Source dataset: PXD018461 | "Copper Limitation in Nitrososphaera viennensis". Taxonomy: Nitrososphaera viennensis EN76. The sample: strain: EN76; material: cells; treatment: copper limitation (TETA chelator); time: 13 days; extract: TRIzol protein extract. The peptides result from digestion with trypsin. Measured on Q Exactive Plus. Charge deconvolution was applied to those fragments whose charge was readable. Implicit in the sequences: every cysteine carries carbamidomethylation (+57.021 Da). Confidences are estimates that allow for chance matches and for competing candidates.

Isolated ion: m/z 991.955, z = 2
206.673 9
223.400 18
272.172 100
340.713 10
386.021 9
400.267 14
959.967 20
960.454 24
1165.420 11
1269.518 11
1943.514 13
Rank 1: [Acetyl]-SSM[Oxidation]FSSQQQQAEWKPR
Match confidence: 0.60
Neutral mass: 1981.895 Da
Peak annotations:
272.172  y2+
400.267  y3+